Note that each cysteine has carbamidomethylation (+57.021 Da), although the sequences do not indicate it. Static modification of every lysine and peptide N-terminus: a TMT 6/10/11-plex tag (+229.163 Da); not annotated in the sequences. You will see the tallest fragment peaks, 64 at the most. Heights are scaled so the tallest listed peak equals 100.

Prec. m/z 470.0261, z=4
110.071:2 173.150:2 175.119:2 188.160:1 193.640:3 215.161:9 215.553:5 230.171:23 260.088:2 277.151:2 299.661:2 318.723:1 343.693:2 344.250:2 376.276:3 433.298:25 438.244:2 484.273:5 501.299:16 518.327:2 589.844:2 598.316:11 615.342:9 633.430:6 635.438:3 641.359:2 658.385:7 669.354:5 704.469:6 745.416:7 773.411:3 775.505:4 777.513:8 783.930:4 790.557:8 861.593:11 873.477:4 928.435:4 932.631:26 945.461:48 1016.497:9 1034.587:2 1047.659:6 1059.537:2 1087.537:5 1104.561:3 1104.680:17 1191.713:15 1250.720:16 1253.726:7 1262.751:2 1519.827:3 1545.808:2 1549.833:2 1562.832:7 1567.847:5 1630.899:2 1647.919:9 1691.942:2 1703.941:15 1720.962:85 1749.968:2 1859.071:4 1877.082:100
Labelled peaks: y(1) (376.276), y(2) (433.298), y(3) (790.557), y(4) (861.593), y(5) (932.631), y(6) (1047.659), y(7) (1104.680), y(8) (1191.713), y(9) (1262.751), b(1)²⁺ (193.640), b(2) (501.299), b(3) (615.342), b(4)²⁺ (343.693), b(5) (773.411), b(7) (945.461), b(8) (1016.497), b(9) (1087.537), b(2)-NH3 (484.273), b(3)-NH3 (598.316), b(3)-NH3²⁺ (299.661), b(4)-NH3 (669.354), b(7)-NH3 (928.435), a(5) (745.416), a(9) (1059.537), prec (1877.082), internal SGD (260.088), cleaved tag (230.171)
Suggested sequence: RDNASGDAAKGK
How sure: near certain
Also possible: none
Precursor mass error: +0.9 ppm; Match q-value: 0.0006; Protein: Egl nine homolog 1 (EGLN1, Q9GZT9); Organism: Homo sapiens; Precursor neutral mass: 1876.075 Da

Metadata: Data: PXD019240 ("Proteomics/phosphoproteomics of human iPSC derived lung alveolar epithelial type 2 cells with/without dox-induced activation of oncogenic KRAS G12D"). Sampled organism(s): Homo sapiens. The sample: strain: iPSC line with NKX2-1 GFP and SFTPC tdTomato reporters; material: iPSC-derived alveolar epithelial type 2 cells; genotype: doxycycline-inducible KRAS G12D in AAVS1; extract: whole proteome; tmt mix: doxycycline vs vehicle. For digestion, trypsin was used. MS instrument: Q Exactive HF-X. Processing: isotope clusters collapsed and converted to charge 1; other peaks left as measured.